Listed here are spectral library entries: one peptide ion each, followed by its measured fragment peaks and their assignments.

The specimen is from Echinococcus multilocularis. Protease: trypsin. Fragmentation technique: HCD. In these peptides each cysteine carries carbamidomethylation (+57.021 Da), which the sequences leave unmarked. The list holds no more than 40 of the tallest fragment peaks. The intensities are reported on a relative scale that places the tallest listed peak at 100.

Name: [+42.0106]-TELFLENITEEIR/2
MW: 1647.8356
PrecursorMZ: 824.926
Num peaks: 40
116.07 5 a1
120.08 36 Imm-F
126.05 24
129.10 11
136.08 20
144.07 8 b1
147.11 7
158.09 6 y1-NH3
159.09 6
175.12 39 y1
187.14 6 internal IT-CO
200.14 5 internal NI-CO
201.12 9
215.14 11 internal IT
216.23 7
228.13 5 internal NI
229.12 5
233.16 13 internal LF-CO
243.13 9 internal EL
255.10 100 b2-H2O
261.16 10 internal LF
273.11 43 b2
288.20 25 y2
357.18 5 internal LEN
358.20 31 a3
386.19 97 b3
390.20 4 internal ELF
417.25 15 y3
533.26 35 b4
546.29 14 y4
646.35 6 b5
647.34 34 y5
760.42 15 y6
857.44 5 y7-NH3
874.46 41 y7
985.50 9
1003.50 57 y8
1099.57 5 y9-NH3
1116.59 58 y9
1263.66 30 y10
Match probability: 99%

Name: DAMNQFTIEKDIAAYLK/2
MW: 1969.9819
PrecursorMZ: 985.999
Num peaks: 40
136.08 100 Imm-Y
147.11 52 y1
157.13 32 internal IA-CO
159.08 12 a2
159.09 49
175.12 15
185.13 20 internal IA
187.07 27 b2
201.12 10
243.11 23 internal NQ
244.17 22
246.09 16 internal MN
260.20 40 y2
273.09 12
302.64 21
318.11 21 b3
374.15 12 internal MNQ
423.26 25 y3
432.15 22 b4
494.30 20 y4
535.29 11
543.18 16 b5-NH3
560.21 22 b5
565.33 26 y5
672.35 12
678.42 18 y6
690.33 12
761.37 12
790.32 14 b7-H2O
793.45 18 y7
921.55 20 y8
977.48 11 parent-NH3++
1032.45 11 b9-H2O
1033.47 12
1050.60 28
1163.67 22 y10
1196.54 14
1264.72 35 y11
1302.60 12
1411.79 25 y12
Match probability: 99%

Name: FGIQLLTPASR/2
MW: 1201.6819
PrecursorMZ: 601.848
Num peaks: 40
84.05 18 Imm-Q-NH3
84.08 12
86.10 100 Imm-L/I
101.07 22 Imm-Q
102.06 9
120.08 30 Imm-F
129.10 25
130.09 6
136.08 34
143.12 7 internal GI-CO
147.11 8
171.11 6 internal GI
173.13 20
175.12 13 y1
197.13 10 internal LT-H2O
201.12 8
205.10 14 b2
214.15 9 internal IQ-CO
215.14 8 internal LT
216.26 5
216.29 9
225.12 6
242.15 19 internal IQ
299.17 9 internal GIQ
302.66 7
318.18 12 b3
413.21 12 y4-NH3
430.24 37 y4
434.25 7 y8-H2O++
446.24 6 b4
487.26 10
514.30 5
531.29 39 y5
577.31 9
626.36 8 y6-H2O
644.37 56 y6
750.37 6
757.46 45 y7
868.49 10 y8-NH3
885.52 25 y8
Match probability: 99%